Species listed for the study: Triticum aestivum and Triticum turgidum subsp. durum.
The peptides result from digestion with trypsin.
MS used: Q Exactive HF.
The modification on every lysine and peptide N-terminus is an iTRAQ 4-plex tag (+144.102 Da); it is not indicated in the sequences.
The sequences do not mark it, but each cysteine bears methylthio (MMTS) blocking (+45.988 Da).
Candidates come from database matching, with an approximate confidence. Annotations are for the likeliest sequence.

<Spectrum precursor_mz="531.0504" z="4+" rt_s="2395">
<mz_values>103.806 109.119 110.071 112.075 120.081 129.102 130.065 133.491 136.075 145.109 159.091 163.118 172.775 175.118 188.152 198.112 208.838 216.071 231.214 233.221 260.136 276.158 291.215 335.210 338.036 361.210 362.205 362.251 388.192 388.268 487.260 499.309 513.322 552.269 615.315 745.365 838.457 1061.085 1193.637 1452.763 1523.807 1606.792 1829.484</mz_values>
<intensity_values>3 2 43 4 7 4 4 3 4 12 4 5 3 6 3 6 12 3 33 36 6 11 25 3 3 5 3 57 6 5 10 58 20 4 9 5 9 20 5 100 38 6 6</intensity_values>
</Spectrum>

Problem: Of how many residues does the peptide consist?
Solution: The peptide has 16 residues.

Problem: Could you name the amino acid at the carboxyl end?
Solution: Lysine (K).

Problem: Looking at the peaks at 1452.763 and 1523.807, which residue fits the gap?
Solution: Measured gap 71.044 versus residue mass 71.037: a match to alanine (A).

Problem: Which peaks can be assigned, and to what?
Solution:
- y1, 291.215
- y2, 362.251
- y3, 499.309
- y5^2, 335.210
- b1, 260.136
- b2, 388.192
- b3, 487.260
- b4, 615.315
- b11, 1452.763
- b12, 1523.807
- parent^2, 1061.085
- immonium H, 110.071
- immonium W, 159.091
- cleaved tag, 145.109

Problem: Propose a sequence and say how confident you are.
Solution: DQVQAWRPIVDAVHAK - very high

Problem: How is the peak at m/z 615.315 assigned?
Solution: At m/z 615.315: b4, corresponding to the first 4 residues (DQVQ), charge 1+.